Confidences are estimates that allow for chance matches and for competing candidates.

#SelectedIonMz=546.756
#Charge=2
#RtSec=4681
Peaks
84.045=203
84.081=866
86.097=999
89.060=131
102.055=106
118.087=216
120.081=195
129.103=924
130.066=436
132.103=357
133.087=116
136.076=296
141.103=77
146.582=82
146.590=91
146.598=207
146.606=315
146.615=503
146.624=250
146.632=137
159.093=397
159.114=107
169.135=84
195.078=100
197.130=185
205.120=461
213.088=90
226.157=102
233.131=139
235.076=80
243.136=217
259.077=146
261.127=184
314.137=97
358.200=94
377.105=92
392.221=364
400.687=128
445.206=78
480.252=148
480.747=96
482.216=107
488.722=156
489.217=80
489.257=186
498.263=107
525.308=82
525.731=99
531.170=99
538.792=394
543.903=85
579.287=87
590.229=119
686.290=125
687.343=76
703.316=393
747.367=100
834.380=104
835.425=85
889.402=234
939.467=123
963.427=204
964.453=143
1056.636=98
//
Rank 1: QM[Oxidation]LPDTWSV (confidence 0.90)
Modifications: oxidation on M2; Chemical formula: C48H73N11O16S; Matched intensity: 19%; Backbone bonds with an ion: 3 of 8; Protein match: Transforming growth factor-beta receptor-associated protein 1 (TGFBRAP1, Q8WUH2); Residues: 755-763; Residues whose order the peaks leave open: M2-W7
Fragment annotation: 84.045 [immonium Q-NH3], 86.097 [immonium L/I], 118.087 [y1], 159.093 [immonium W], 205.120 [y2], 259.077 [b2-NH3], 964.453 [y8]

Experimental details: Biological source: Homo sapiens. Experimental condition: run type: fraction series; strain: SK-N-MC expressing HLA-A*02:01; material: cells; health: Ewing sarcoma; treatment: interferon gamma; dose: 100 IU/mL; time: 24 h; extract: HLA class I peptides (bb7.2 immunoprecipitation); fraction: 5. No enzymatic digestion preceded the measurement of these peptides. MS instrument: Orbitrap Fusion | fragmentation: HCD.